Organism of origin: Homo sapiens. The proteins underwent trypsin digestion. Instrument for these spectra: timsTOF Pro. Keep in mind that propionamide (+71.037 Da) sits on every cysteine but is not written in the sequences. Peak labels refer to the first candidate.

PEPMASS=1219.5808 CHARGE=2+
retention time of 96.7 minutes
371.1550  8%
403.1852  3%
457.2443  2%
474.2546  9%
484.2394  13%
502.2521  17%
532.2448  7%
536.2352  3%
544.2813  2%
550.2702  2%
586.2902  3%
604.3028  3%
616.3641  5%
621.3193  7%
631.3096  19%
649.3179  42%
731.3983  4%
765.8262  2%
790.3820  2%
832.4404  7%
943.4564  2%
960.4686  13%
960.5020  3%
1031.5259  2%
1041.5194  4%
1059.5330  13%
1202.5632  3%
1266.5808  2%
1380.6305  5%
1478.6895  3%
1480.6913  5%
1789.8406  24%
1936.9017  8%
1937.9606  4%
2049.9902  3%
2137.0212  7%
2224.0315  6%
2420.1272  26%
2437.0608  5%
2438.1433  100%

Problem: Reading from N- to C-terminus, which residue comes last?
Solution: Lysine (K)

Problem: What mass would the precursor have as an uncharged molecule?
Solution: Neutral mass: 2437.147 Da; formula: (m/z − 1.00728) × 2.

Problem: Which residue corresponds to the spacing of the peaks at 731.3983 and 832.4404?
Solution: The residue matching the gap of 101.0421 is threonine (T), residue mass 101.0477.

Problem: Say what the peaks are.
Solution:
616.3641	y5
731.3983	y6
832.4404	y7
960.5020	y8
1789.8406	y15
1936.9017	y16
2049.9902	y17
2137.0212	y18
2224.0315	y19
502.2521	b5
649.3179	b6
960.4686	b9
1059.5330	b10
943.4564	y8-NH3
371.1550	b4-H2O
484.2394	b5-H2O
631.3096	b6-H2O
1041.5194	b10-H2O
474.2546	a5
621.3193	a6
2438.1433	prec

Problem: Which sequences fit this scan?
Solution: DVSSLFPDVVNCMQTDNLELK [very high]

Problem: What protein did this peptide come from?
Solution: AP-2 complex subunit beta (AP2B1, P63010), residues 46 to 66.

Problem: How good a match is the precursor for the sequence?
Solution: With a calculated m/z of 1219.5825, the error comes to -1.4 ppm.